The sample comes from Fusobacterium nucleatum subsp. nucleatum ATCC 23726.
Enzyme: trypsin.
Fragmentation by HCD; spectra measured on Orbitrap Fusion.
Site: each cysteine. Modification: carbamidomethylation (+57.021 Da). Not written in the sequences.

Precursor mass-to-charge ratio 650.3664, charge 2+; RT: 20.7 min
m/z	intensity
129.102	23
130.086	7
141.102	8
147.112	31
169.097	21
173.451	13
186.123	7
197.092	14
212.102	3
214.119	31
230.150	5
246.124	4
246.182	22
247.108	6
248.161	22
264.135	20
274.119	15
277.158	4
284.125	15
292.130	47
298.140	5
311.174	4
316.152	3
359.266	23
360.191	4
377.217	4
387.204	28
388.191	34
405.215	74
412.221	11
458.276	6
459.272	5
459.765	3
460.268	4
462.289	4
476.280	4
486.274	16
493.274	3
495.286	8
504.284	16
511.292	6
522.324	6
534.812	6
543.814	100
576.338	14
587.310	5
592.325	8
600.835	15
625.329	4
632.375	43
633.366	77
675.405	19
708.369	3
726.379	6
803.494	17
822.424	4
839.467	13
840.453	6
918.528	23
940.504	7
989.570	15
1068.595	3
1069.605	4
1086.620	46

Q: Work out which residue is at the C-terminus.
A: Lysine [K].

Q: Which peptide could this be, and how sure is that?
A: VNPADKVNTLTK, firm, 99%

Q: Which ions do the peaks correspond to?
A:
  129.102 y1-18
  130.086 y1-17
  141.102 int(PA-28)
  147.112 y1
  169.097 int(PA)
  186.123 a2
  197.092 b2-17
  212.102 int(NP)
  214.119 b2
  230.150 y2-18
  248.161 y2
  284.125 int(PAD)
  311.174 b3
  412.221 int(PADK)
  459.765 y8^2
  460.268 y8^2+i
  462.289 y4
  486.274 y9-18^2
  495.286 y9^2
  511.292 int(PADKV)
  534.812 y10-18^2
  543.814 y10^2
  576.338 y5
  592.325 y11-17^2
  600.835 y11^2
  625.329 b6
  675.405 y6
  803.494 y7
  918.528 y8
  989.570 y9
  1068.595 y10-18
  1069.605 y10-17
  1086.620 y10

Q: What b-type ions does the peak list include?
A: b2, b3 and b6.